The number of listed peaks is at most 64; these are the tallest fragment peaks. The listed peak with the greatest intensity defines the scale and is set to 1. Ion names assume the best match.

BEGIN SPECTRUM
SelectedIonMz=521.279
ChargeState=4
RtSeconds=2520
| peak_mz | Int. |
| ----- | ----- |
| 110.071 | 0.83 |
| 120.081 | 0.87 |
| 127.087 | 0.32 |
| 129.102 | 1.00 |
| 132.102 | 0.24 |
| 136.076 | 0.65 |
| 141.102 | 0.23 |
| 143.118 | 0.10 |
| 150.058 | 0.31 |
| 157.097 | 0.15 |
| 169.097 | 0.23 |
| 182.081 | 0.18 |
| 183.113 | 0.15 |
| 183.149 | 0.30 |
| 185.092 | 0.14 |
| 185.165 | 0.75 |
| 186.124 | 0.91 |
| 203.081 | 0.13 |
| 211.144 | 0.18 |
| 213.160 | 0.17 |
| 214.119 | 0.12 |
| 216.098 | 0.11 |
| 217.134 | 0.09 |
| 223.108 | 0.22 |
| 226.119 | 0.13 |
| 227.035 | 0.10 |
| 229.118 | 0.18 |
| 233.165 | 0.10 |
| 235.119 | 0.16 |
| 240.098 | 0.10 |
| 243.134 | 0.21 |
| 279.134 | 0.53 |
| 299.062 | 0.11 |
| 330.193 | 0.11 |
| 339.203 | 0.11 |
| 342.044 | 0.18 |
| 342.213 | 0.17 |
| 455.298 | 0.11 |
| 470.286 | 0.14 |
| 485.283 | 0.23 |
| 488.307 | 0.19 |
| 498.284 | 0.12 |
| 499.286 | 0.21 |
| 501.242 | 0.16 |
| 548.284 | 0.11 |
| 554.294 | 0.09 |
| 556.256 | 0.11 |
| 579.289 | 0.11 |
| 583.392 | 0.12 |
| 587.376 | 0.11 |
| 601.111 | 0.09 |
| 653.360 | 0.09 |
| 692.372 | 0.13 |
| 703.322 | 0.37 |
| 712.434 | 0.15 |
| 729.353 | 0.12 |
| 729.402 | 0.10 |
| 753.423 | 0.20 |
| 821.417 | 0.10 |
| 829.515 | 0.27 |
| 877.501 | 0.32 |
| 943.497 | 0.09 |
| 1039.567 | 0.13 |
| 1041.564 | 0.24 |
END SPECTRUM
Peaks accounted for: y6 = 729.402 | y8 = 943.497 | b4 = 501.242 | b6 = 729.353 | y9-17 = 1039.567 | Imm-H = 110.071
First choice: RETNLDSLPLVDTHSKRT
Certainty: 0.60

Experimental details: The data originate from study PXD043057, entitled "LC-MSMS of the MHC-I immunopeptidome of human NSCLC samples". The sample under study is from Homo sapiens. Sample details: material: lung tumor tissue; clinical group: non-small cell lung carcinoma; extract: MHC class I immunoprecipitation (W6/32), eluted peptides. Which protease was used? None; the peptides were measured undigested. Instrument: orbitrap.